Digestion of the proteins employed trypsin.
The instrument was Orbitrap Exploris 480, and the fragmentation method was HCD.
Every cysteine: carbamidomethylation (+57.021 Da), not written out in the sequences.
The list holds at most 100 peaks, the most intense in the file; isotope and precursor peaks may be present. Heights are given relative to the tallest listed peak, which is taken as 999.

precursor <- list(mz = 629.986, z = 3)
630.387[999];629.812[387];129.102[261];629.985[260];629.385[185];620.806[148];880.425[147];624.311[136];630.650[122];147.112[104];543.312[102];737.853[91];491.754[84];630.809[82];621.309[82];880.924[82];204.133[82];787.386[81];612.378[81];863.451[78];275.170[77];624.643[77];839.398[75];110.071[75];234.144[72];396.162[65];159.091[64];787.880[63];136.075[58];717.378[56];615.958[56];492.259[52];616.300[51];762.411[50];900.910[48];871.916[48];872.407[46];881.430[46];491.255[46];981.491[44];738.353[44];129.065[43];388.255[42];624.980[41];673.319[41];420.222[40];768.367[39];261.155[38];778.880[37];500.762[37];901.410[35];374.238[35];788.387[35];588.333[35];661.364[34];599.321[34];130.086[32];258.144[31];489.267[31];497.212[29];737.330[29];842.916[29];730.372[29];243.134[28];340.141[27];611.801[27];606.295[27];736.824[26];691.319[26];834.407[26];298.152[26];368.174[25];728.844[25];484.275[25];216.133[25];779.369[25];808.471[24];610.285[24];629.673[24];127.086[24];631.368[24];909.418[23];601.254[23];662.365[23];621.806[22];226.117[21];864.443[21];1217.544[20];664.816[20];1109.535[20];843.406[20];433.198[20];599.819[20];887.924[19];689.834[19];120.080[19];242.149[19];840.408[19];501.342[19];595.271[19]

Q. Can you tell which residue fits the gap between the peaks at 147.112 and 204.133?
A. Taking the difference yields 57.021, in agreement with glycine (G), residue mass 57.021.

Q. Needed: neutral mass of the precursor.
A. It is 1886.936 Da, since (m/z − 1.00728) × 3 gives that value.

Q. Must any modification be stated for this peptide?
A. None to report.

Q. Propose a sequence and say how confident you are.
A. KWNFDFQNHKPLEGK (prob. 0.99)

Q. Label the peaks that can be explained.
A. y1 (147.112), y2 (204.133), y5 (543.312), y7 (808.471), y10++ (599.321), y12++ (730.372), y13++ (787.386), y14++ (880.425), b5 (691.319), b9 (1217.544), b10++ (673.319), b13++ (842.916), y1-H2O (129.102), y1-NH3 (130.086), y13-NH3++ (778.880), y14-NH3++ (871.916), b2-NH3 (298.152), b10-NH3++ (664.816), b13-NH3++ (834.407), precursor-NH3+++ (624.311), precursor+++ (629.985), immonium H (110.071), immonium F (120.080), immonium W (159.091), y10++ 13C (599.819), precursor-NH3+++ 13C (624.643), precursor-NH3+++ 13C2 (624.980), y14++ 13C (880.924), y14++ 13C2 (881.430)

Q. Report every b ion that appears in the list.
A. b5, b9, b10 and b13.

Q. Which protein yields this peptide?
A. Cyclin-dependent kinase inhibitor 1B (CDKN1B, P46527), residues 59 to 73.